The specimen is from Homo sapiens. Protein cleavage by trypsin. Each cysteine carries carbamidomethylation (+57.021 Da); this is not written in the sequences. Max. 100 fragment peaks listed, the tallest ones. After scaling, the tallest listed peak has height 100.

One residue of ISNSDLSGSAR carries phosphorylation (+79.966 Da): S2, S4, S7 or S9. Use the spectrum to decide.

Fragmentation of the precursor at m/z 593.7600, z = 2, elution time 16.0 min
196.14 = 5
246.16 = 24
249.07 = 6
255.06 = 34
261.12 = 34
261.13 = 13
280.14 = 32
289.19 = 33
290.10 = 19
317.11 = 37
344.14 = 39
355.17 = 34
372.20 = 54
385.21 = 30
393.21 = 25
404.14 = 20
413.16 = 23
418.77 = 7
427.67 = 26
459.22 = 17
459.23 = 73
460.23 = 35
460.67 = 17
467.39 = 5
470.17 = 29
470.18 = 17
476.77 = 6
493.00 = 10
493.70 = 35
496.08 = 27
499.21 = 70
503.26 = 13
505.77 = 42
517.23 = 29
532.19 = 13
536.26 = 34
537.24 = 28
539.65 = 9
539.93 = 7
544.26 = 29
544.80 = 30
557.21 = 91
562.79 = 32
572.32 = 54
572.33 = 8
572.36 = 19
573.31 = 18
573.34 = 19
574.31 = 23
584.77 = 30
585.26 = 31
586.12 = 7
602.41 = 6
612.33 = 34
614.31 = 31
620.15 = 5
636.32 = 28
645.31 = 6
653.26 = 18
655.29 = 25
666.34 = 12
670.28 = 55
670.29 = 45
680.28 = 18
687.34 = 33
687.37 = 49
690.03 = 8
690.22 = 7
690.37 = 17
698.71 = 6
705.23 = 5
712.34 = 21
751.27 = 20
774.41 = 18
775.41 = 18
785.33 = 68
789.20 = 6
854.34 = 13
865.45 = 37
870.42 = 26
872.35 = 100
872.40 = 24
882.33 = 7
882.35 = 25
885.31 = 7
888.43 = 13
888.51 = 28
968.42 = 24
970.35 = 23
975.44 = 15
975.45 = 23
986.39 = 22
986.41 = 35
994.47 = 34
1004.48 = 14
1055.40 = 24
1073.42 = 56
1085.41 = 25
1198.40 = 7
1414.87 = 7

The assignment to S9 agrees with y3 at 413.16 and y4 at 470.18, while the assignment to S7 does not. S9, not S4, is consistent with y5 at 557.21, y6 at 670.29 and y7 at 785.33. The evidence from y5 at 557.21, y7 at 785.33 and y8 at 872.35 fits S9 and not S2. The peptide is ISNSDLSGS[+79.9663]AR; the site is S9.

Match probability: 99%
Matched peaks: 246.16 is y2 | 413.16 is y3 | 470.18 is y4 | 557.21 is y5 | 670.29 is y6 | 785.33 is y7 | 872.35 is y8 | 986.39 is y9 | 493.70 is y9++ | 1073.42 is y10 | 517.23 is b5 | 372.20 is y4-H3PO4 | 459.23 is y5-H3PO4 | 572.32 is y6-H3PO4 | 653.26 is y6-NH3 | 687.34 is y7-H3PO4 | 854.34 is y8-H2O | 427.67 is y8-H2O++ | 888.43 is y9-H3PO4 | 975.45 is y10-H3PO4 | 1055.40 is y10-H2O | 499.21 is b5-H2O | 585.26 is prec-NH3++ | 317.11 is int(NSD) | 404.14 is int(SNSD)